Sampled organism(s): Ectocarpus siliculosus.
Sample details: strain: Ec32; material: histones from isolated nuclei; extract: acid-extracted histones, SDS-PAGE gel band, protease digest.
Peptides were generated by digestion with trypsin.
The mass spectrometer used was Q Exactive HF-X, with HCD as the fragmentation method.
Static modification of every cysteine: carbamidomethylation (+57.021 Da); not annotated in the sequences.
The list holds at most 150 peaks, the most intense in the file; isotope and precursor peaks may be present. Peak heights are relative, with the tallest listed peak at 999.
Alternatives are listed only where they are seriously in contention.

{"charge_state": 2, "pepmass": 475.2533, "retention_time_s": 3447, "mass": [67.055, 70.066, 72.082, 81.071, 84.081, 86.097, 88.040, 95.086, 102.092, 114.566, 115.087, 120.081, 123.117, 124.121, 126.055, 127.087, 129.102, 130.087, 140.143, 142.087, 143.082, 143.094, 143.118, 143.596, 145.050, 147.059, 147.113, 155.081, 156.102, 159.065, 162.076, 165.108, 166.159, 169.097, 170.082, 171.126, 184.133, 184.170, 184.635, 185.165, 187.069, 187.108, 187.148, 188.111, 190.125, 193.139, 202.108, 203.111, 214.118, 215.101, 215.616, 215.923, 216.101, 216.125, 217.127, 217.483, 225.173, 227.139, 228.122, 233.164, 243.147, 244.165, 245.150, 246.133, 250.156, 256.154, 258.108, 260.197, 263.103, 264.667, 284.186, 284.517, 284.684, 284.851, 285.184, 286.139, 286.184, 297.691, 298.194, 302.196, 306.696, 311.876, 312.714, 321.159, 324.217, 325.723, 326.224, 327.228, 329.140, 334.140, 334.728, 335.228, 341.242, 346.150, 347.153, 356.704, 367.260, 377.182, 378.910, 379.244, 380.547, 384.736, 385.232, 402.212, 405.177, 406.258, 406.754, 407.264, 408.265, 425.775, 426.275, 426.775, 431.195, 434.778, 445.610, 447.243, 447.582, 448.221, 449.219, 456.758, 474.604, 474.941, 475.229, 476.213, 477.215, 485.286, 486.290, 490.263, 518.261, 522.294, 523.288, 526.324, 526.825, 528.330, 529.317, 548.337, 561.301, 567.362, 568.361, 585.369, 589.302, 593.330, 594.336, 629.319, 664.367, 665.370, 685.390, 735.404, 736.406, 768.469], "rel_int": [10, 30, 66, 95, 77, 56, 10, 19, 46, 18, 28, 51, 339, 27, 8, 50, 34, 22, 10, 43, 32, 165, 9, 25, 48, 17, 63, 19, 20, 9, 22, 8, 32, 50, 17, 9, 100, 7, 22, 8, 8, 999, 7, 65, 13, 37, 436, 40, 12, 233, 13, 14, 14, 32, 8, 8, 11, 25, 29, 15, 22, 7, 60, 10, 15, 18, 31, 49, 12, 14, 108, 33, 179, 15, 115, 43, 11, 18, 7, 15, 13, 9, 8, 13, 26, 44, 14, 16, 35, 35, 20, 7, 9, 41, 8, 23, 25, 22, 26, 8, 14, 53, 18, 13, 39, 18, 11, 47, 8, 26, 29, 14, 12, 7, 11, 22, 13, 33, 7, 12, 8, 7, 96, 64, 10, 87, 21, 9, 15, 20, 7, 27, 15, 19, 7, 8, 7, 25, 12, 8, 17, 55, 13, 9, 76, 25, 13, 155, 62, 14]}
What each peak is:
- 147.11: y1
- 260.20: y2
- 407.26: y3
- 522.29: y4
- 593.33: y5
- 664.37: y6
- 735.40: y7
- 215.10: b2
- 286.14: b3
- 129.10: y1-18
- 130.09: y1-17
- 88.04: a1
- 187.11: a2
- 214.12: internal AAA
- 258.11: internal AAD
- 334.14: internal ADF
- 405.18: internal AADF
- 72.08: immonium V
- 84.08: immonium K-17
- 86.10: immonium L/I
- 120.08: immonium F
- 188.11: a2+i
- 408.27: y3+i
- 594.34: y5+i
- 665.37: y6+i
- 736.41: y7+i
Candidates:
1. DVAAADFIK (very strong, 99%)
Calculated mass: 948.4916 Da; Precursor mass error: +0.4 ppm; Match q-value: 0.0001; Protein match: 40S ribosomal protein S19 (Esi_0187_0055, D7FP92); Residues: 13-21; Organism: Ectocarpus siliculosus